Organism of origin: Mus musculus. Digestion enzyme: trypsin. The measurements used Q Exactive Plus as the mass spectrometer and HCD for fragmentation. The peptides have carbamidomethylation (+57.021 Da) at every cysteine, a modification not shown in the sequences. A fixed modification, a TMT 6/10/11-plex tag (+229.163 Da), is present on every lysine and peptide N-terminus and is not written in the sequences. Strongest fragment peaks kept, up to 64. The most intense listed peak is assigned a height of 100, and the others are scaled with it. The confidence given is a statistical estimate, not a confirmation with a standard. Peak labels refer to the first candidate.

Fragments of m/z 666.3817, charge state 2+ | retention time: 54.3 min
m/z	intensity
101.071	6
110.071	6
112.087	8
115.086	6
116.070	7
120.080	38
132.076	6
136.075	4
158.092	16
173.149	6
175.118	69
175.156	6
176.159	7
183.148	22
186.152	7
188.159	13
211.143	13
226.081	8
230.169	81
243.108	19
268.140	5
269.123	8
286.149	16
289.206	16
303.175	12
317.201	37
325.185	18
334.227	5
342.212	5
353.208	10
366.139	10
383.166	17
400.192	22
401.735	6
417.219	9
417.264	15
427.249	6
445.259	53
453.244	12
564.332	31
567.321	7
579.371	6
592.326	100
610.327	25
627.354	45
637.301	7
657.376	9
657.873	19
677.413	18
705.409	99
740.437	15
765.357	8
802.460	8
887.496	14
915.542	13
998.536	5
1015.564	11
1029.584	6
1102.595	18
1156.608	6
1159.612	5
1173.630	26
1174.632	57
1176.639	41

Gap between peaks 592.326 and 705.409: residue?
Between the peaks lies a gap of 113.083, matching leucine or isoleucine (L/I), for which the residue mass is 113.084.

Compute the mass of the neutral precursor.
1330.749 Da [(m/z − 1.00728) × 2].

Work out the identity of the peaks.
175.118 (y1 +R); 303.175 (y2 +Q); 417.219 (y3 +N); 627.354 (y5 +PI); 740.437 (y6 +L); 1015.564 (y8 +QF); 317.201 (b1 +S); 445.259 (b2 +Q); 592.326 (b3 +F); 705.409 (b4 +L); 802.460 (b5 +P); 915.542 (b6 +I); 1029.584 (b7 +N); 158.092 (y1-NH3); 286.149 (y2-NH3); 400.192 (y3-NH3); 610.327 (y5-NH3); 998.536 (y8-NH3); 427.249 (b2-H2O); 289.206 (a1); 417.264 (a2); 564.332 (a3); 677.413 (a4); 657.376 (precursor-H2O(2+)); 657.873 (precursor-NH3(2+)); 183.148 (internal-LP-CO); 211.143 (internal-LP); 243.108 (internal-NQ); 325.185 (internal-PIN); 453.244 (internal-PINQ); 101.071 (imm Q); 112.087 (imm R-NH3); 120.080 (imm F); 230.169 (tag ion)

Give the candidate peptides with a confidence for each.
SQFLPINQR (99%)